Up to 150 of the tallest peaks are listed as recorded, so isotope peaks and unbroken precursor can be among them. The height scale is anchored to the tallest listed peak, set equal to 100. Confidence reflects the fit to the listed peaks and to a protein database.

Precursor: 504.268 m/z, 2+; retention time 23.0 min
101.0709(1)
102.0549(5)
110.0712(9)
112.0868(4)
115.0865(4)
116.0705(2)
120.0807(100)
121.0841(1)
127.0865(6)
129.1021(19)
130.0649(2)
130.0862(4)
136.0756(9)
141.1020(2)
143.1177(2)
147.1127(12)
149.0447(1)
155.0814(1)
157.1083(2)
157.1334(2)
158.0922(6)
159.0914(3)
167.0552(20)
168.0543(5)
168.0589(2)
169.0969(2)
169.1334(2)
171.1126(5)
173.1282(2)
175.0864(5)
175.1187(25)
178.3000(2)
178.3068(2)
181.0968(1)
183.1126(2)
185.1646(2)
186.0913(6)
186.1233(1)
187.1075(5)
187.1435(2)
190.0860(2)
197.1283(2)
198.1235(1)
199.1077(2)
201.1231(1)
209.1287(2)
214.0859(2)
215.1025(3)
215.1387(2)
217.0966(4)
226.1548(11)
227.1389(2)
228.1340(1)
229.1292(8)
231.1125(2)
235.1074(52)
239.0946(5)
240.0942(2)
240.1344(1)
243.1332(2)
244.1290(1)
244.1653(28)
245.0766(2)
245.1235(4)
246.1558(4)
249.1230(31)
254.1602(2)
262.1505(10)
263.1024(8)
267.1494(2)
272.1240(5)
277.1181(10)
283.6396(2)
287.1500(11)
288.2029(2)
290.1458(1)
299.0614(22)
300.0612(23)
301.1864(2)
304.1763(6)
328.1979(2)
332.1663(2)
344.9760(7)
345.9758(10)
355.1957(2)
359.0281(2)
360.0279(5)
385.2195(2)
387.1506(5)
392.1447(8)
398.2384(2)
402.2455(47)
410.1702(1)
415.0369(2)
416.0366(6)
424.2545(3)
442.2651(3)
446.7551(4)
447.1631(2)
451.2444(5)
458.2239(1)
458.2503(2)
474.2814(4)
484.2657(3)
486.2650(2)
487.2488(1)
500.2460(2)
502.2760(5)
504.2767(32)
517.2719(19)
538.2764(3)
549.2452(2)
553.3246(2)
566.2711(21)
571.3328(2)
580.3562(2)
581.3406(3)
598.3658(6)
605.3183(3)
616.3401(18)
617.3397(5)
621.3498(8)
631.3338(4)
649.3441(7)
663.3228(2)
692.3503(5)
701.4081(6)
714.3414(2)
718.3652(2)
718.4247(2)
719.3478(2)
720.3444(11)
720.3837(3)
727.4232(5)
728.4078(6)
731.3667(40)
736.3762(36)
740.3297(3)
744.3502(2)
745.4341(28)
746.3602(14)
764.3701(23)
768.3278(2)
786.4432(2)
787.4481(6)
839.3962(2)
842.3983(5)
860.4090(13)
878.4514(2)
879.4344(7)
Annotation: 147.1127 y1 +K; 244.1653 y2 +P; 442.2651 y4 +PT; 598.3658 y5 +R; 745.4341 y6 +F; 446.7551 y7^2+ +F; 263.1024 b2 +DF; 410.1702 b3 +F; 566.2711 b4 +R; 283.6396 b4^2+; 663.3228 b5 +P; 332.1663 b5^2+; 764.3701 b6 +T; 129.1021 y1-H2O; 130.0862 y1-NH3; 226.1548 y2-H2O; 227.1389 y2-NH3; 424.2545 y4-H2O; 580.3562 y5-H2O; 581.3406 y5-NH3; 727.4232 y6-H2O; 728.4078 y6-NH3; 549.2452 b4-NH3; 746.3602 b6-H2O; 235.1074 a2; 538.2764 a4; 736.3762 a6; 451.2444 int(FFR); 502.2760 int(FRPT); 112.0868 imm R-NH3; 120.0807 imm F; 121.0841 imm F isotope
Ranked matches:
  DFFRPTPK (99%)
Formula: C48H70N12O12 | Bonds covered: 7 of 7 | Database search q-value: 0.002 | Order not fixed by the main ion series: none

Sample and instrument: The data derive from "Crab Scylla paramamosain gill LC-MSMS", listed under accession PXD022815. This one is from Scylla paramamosain. Enzyme used for proteolysis: trypsin. The mass spectrometer used was Orbitrap Fusion Lumos, with HCD as the fragmentation method.